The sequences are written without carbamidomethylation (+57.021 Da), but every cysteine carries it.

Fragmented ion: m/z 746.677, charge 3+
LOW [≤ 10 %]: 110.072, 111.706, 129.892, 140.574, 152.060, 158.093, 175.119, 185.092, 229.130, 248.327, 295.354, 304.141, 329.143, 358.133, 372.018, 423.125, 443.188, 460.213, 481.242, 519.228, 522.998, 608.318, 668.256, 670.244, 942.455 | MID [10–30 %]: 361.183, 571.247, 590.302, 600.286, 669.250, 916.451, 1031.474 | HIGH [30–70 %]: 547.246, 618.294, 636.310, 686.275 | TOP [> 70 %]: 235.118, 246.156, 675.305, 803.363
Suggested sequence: HPSNTVPSGSNQDLGAGAGEDAR at M+1 (probable, 85%); or none of these (outside chance, 15%)
PTMs: none
Formula: C89H141N31O37
Calculated mass: 2236.0105 Da
Explained intensity: 74%
Cleavages seen: 10 of 22
Protein's organism: Homo sapiens
Precursor neutral mass: 2237.009 Da (M+1 peak)
Residues whose order the peaks leave open: H1-P2, S3-V6, P7-Q12, G15-A16, G17-A18, G19-E20
Ions assigned: Imm-H 110.072, y1-NH3 158.093, y1 175.119, int. PS 185.092, y2-NH3 229.130, b2 235.118, y2 246.156, b3-H2O 304.141, int. PSGS 329.143, int. NQD 358.133, y3 361.183, int. PSGSN 443.188, b5-H2O 519.228, y5 547.246, int. PSGSNQ 571.247, a6 608.318, b6 636.310, y7 675.305, y9 803.363, y10 916.451, y11 1031.474

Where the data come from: Taxonomy: Homo sapiens. Fragmentation: HCD.